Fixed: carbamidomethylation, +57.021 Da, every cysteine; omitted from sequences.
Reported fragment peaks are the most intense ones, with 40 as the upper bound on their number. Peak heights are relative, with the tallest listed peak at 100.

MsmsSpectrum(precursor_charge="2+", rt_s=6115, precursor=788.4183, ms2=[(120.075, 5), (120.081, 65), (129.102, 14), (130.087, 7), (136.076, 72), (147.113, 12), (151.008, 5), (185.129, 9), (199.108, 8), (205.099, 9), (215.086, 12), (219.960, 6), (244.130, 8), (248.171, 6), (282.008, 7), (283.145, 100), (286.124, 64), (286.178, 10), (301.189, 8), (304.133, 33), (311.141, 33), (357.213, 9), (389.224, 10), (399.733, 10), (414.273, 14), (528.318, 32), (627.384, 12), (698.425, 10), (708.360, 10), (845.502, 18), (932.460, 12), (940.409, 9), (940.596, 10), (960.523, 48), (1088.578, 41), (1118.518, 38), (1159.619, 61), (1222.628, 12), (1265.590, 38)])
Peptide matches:
* MTALAQDFAVNLGPK, very high
Modifications: none
Chemical formula: C70H114N18O21S
Calculated monoisotopic mass: 1574.8127 Da
Mass error: +6.0 ppm
Matched intensity: 55%
Backbone bonds with an ion: 11 of 14
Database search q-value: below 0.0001
From protein: Carnitine O-palmitoyltransferase 1, liver isoform (Cpt1a, P97742)
Residues: 202-216
Protein's organism: Mus musculus
Observed mass: 1574.822 Da
Residues whose order the peaks leave open: M1-A3, G13-P14
Ion assignments:
- 147.113: y1
- 301.189: y3
- 414.273: y4
- 528.318: y5
- 627.384: y6
- 698.425: y7
- 845.502: y8
- 960.523: y9
- 1088.578: y10
- 1159.619: y11
- 304.133: b3
- 129.102: y1-H2O
- 130.087: y1-NH3
- 215.086: b2-H2O
- 286.124: b3-H2O
- 205.099: a2
- 185.129: internal-AL
- 286.178: internal-TAL
- 357.213: internal-TALA
- 120.081: immonium F

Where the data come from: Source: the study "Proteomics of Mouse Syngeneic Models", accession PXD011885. The sample was prepared from Mus musculus. Sample conditions: strain: EL4; tumor type: T cell lymphoma; extract: membrane-enriched fraction. Proteolytic enzyme: trypsin. Fragment spectra were generated by HCD and measured on Q Exactive.